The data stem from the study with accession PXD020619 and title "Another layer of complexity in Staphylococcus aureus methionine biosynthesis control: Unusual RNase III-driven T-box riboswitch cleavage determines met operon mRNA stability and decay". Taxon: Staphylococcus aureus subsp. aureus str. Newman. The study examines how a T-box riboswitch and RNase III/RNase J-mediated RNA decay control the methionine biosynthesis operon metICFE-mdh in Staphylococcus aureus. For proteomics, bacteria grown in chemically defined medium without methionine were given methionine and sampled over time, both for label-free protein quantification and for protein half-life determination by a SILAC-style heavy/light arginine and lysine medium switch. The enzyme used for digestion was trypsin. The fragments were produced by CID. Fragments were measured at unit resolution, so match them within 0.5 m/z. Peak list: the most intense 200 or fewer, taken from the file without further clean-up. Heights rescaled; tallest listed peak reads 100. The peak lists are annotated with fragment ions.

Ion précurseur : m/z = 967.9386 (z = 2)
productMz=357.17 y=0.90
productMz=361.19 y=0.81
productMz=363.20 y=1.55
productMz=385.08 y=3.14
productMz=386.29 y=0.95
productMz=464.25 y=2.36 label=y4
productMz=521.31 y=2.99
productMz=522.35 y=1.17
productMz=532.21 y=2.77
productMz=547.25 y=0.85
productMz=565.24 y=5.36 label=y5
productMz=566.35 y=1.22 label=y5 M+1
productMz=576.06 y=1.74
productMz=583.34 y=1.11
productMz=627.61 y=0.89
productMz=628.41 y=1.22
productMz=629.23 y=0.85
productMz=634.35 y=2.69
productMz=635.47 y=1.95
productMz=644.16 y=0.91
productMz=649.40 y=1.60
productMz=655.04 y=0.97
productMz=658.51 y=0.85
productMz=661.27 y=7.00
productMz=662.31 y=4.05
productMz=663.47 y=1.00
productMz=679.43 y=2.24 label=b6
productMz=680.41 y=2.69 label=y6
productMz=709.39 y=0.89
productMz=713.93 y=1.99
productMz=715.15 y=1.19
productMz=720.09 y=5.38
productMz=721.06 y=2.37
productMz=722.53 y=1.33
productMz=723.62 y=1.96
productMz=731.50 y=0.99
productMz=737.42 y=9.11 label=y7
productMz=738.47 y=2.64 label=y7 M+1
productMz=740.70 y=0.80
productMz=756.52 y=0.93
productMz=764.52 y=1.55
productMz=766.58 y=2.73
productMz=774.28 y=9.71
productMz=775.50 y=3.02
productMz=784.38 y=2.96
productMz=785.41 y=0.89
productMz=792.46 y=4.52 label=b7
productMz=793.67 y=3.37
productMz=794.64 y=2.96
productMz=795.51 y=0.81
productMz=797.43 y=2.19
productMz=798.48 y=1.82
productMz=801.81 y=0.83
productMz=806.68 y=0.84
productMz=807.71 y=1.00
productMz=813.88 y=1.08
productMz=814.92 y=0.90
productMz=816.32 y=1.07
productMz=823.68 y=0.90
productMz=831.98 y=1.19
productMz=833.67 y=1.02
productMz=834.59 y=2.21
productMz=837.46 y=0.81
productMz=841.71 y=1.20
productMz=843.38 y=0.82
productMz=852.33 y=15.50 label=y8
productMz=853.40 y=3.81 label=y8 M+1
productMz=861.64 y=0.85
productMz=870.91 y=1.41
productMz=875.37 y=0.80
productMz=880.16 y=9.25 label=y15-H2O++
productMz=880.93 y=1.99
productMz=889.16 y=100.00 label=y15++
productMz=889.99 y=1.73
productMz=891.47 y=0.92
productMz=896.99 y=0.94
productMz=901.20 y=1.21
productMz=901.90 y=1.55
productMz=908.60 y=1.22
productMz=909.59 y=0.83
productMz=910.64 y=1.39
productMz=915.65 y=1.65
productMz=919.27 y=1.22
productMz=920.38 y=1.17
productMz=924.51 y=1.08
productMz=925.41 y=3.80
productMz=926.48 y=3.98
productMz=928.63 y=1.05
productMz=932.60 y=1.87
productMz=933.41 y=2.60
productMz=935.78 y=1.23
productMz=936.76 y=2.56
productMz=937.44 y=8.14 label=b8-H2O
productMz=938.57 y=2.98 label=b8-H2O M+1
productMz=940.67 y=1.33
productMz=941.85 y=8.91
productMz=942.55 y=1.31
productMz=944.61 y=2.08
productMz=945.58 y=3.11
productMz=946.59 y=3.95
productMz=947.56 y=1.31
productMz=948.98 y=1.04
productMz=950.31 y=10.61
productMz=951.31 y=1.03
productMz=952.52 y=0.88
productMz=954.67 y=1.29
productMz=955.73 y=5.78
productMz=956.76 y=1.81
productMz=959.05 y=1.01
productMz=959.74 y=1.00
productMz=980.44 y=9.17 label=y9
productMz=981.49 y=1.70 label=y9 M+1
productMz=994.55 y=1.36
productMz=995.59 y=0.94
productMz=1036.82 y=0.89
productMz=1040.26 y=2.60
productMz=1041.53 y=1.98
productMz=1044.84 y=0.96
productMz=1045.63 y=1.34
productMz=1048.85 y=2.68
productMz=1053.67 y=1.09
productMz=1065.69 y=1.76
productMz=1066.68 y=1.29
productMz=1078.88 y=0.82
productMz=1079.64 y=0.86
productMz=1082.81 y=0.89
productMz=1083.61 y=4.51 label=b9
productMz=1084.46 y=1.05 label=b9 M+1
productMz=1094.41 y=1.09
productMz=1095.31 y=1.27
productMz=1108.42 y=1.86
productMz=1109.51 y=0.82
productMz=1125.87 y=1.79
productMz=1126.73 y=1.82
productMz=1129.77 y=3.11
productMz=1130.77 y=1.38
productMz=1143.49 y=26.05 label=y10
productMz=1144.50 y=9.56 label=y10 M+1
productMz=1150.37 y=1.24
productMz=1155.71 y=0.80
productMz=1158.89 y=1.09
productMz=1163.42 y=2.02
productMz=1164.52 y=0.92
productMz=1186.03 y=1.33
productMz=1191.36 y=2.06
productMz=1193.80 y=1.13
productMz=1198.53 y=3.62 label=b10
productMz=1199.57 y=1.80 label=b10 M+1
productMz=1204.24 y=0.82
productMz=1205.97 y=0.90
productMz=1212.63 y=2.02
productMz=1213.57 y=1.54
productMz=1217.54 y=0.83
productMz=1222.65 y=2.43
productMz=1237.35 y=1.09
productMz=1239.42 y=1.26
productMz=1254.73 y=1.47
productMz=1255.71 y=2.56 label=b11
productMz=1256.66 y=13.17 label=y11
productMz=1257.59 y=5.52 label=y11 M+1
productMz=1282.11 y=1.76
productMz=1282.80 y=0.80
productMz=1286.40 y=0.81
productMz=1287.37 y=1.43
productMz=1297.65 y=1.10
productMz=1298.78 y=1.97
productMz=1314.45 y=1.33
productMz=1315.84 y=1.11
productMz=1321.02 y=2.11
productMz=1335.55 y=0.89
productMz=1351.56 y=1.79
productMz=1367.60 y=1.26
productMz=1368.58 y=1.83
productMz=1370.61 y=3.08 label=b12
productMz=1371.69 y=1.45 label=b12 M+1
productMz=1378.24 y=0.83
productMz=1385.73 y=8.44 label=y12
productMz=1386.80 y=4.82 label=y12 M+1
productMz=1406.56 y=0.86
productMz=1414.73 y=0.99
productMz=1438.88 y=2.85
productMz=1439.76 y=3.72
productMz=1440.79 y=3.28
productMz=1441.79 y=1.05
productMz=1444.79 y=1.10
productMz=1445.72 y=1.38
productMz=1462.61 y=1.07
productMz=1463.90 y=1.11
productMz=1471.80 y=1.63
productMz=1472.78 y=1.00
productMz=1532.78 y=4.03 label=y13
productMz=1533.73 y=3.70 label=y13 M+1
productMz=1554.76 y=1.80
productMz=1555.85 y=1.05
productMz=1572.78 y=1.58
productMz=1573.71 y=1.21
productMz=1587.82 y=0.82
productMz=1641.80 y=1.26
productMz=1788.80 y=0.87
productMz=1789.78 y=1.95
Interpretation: SAPFFELYQDGDTTSEK
Conf.: confident
Other contenders: -
Mods: none
Formula: C86H123N19O32
Theoretical neutral mass: 1933.8582 Da
Intensity explained: 48%
Protein: AraC effector-binding domain-containing protein (NWMN_2334, A0A0H3KEW2)
Location: 130-146
Stretches of unproven order: S1-A2, P3-F4, T14-K17